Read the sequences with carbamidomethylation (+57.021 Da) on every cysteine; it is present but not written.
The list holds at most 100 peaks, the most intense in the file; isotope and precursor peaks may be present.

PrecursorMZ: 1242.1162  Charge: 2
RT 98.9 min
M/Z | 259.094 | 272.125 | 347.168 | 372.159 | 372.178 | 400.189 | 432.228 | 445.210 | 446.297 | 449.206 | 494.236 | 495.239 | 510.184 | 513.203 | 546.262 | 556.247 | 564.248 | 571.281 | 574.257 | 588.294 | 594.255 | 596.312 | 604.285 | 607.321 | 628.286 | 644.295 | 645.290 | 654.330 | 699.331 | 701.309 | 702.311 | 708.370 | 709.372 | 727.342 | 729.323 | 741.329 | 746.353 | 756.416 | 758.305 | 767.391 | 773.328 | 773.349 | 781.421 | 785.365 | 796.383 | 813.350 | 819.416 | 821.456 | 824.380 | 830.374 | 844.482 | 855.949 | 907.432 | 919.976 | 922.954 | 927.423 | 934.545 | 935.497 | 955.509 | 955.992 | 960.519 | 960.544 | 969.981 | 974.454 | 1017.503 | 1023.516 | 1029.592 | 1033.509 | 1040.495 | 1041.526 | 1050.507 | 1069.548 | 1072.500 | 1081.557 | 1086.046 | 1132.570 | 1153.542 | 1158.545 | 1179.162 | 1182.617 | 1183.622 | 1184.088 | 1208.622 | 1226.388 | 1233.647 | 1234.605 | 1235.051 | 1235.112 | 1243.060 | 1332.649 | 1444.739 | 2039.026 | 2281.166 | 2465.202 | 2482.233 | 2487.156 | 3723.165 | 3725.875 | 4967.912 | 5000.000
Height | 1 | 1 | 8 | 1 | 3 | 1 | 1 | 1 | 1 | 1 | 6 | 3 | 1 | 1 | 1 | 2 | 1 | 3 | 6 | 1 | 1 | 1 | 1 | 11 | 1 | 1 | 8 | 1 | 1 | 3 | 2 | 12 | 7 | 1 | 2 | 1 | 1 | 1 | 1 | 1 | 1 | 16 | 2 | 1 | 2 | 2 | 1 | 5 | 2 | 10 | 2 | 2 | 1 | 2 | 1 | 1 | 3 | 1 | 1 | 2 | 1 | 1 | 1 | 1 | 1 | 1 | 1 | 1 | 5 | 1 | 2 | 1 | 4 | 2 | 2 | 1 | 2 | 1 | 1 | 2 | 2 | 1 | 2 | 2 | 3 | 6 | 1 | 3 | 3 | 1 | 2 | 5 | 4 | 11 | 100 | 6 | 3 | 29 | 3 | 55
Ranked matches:
- AMLEEAQGPINFTM(ox)LLTLFGDR, 99%
PTMs: oxidation on M14; Calculated monoisotopic mass: 2482.2236 Da; Bond coverage: 16 of 21; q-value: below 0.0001; Measured neutral mass: 2482.218 Da; Residues whose order the peaks leave open: A1-M2, L3-E4, N11-F12, G20-R22
Peak annotations:
| m/z | ion |
|---|---|
| 347.168 | y_3 |
| 372.178 | int(LEE) |
| 445.210 | b_4 |
| 494.236 | y_4 |
| 495.239 | y_4 M+1 |
| 546.262 | a_5 |
| 556.247 | b_5-H2O |
| 574.257 | b_5 |
| 607.321 | y_5 |
| 645.290 | b_6 |
| 708.370 | y_6 |
| 709.372 | y_6 M+1 |
| 773.349 | b_7 |
| 813.350 | b_8-NH3 |
| 821.456 | y_7 |
| 830.374 | b_8 |
| 855.949 | y_15²⁺ |
| 919.976 | y_16²⁺ |
| 927.423 | b_9 |
| 934.545 | y_8 |
| 955.509 | y_17²⁺ |
| 1040.495 | b_10 |
| 1081.557 | y_9 |
| 1132.570 | y_20-NH3²⁺ |
| 1182.617 | y_10 |
| 1183.622 | y_10 M+1 |
| 2039.026 | y_18 |
| 2281.166 | y_20 |

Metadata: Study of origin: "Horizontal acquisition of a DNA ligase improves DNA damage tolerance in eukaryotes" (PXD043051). Sample organism: Adineta vaga. The digest was prepared with trypsin. The experiment used timsTOF Pro as its mass spectrometer.